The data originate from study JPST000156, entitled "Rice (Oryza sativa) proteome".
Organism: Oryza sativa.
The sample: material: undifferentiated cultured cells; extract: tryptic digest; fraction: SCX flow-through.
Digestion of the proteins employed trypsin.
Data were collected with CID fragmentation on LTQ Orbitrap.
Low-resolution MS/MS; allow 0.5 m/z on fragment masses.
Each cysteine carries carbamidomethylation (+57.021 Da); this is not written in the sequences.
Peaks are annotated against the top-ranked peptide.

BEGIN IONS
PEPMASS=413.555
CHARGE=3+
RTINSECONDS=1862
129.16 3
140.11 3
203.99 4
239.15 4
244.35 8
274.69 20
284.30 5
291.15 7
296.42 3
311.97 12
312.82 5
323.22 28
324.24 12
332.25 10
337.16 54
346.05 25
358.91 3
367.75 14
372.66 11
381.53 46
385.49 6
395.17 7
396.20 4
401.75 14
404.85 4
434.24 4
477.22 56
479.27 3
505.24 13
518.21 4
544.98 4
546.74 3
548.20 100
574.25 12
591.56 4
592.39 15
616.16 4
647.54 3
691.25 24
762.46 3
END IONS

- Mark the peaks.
  203.99 = y2 +GK; 291.15 = y3 +S; 477.22 = y4 +W; 239.15 = y4^2; 548.20 = y5 +A; 274.69 = y5^2; 367.75 = y7^2 +SV; 434.24 = b4; 505.24 = b5 +A; 592.39 = b6 +S; 691.25 = b7 +V; 762.46 = b8 +A; 381.53 = b8^2; 518.21 = b10^2 +WS; 129.16 = y1-18; 574.25 = b6-18; 337.16 = b7-18^2; 372.66 = b8-18^2; 346.05 = b7^2 or b3-17

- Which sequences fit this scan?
  KFSAASVAWSGK
Reliability: secure, 99%
Other possibilities: none in contention

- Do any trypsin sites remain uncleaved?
  1, on the C-terminal side of K1.